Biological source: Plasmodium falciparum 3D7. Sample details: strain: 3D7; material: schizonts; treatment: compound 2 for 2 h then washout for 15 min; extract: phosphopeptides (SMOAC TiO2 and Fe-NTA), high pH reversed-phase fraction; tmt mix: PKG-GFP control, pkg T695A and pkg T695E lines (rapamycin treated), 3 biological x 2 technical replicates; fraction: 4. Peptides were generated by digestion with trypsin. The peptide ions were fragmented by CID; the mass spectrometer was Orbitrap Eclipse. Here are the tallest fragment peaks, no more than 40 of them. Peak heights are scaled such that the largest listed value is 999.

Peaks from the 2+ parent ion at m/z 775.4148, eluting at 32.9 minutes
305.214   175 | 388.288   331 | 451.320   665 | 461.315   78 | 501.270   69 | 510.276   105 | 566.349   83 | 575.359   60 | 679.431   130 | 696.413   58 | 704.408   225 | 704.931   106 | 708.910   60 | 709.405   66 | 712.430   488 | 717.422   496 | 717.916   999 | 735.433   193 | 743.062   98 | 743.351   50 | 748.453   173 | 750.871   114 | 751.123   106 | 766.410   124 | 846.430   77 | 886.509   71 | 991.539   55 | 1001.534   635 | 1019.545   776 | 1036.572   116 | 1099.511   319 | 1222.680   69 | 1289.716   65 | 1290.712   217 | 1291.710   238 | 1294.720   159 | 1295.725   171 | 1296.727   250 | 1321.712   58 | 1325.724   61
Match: [+304.2071]-RNES[+79.9663]LDK[+304.2071] 0.99
Calculated monoisotopic mass: 1548.8158 Da
Mass error: -0.5 ppm
Source protein: Splicing factor U2AF large subunit, putative (PF3D7_1468800, Q8IKE9)
Species: Plasmodium falciparum
Precursor neutral mass: 1548.815 Da
Residues the ladder does not order: none
Peak assignments:
305.214   175 = whole tag | 388.288   331 = unassigned | 451.320   665 = y1 | 461.315   78 = b1 | 501.270   69 = b6-98^2 | 510.276   105 = unassigned | 566.349   83 = y2 | 575.359   60 = b2 | 679.431   130 = y3 | 696.413   58 = unassigned | 704.408   225 = b3 | 704.931   106 = unassigned | 708.910   60 = unassigned | 709.405   66 = unassigned | 712.430   488 = unassigned | 717.422   496 = unassigned | 717.916   999 = unassigned | 735.433   193 = unassigned | 743.062   98 = unassigned | 743.351   50 = unassigned | 748.453   173 = y4-98 | 750.871   114 = unassigned | 751.123   106 = unassigned | 766.410   124 = parent-18^2 | 846.430   77 = y4 | 886.509   71 = b5-98 | 991.539   55 = y6-98 | 1001.534   635 = b6-98 | 1019.545   776 = unassigned | 1036.572   116 = unassigned | 1099.511   319 = b6 | 1222.680   69 = unassigned | 1289.716   65 = unassigned | 1290.712   217 = unassigned | 1291.710   238 = unassigned | 1294.720   159 = unassigned | 1295.725   171 = unassigned | 1296.727   250 = unassigned | 1321.712   58 = unassigned | 1325.724   61 = unassigned